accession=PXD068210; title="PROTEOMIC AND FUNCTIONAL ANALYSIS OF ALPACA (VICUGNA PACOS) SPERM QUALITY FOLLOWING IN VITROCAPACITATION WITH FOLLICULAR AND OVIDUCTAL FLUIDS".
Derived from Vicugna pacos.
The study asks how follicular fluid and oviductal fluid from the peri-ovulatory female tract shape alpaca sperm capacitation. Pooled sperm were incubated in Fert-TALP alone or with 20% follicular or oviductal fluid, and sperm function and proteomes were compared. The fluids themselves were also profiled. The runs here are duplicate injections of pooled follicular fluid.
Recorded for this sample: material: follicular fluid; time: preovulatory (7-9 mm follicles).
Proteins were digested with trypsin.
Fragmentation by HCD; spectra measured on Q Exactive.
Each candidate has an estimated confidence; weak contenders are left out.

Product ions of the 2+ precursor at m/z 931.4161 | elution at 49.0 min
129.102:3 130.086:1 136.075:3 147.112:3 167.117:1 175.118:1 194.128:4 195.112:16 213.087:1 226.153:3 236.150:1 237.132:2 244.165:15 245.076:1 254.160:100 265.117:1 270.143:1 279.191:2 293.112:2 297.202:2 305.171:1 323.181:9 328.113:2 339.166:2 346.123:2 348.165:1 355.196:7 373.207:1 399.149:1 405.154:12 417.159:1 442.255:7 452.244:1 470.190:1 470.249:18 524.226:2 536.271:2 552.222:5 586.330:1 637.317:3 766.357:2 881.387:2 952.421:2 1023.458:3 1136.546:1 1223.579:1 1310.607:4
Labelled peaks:
  129.102 y1-18
  130.086 y1-17
  136.075 imm. Y
  147.112 y1
  226.153 y2-18
  236.150 b2-18
  237.132 b2-17
  244.165 y2
  245.076 internal DE
  254.160 b2
  265.117 internal TY
  293.112 internal YE
  328.113 internal DET-18
  346.123 internal DET
  355.196 y3-18
  373.207 y3
  405.154 b3
  417.159 internal ADET
  524.226 a4
  536.271 y4
  552.222 b4
  637.317 y5
  766.357 y6
  881.387 y7
  952.421 y8
  1023.458 y9
  1136.546 y10
  1223.579 y11
  1310.607 y12
Proposed sequence: RPC[Trioxidation]FSSLAADETYEPK - probable
Modifications: trioxidation on C3 | Chemical formula: C79H120N20O30S | Error: -1.3 ppm | Intensity explained: 72% | From protein: Albumin (ALB, A0A6I9IHM8) | Protein positions: 508-523 | Taxon: Vicugna pacos | Precursor neutral mass: 1860.818 Da | Stretches of unproven order: R1-P2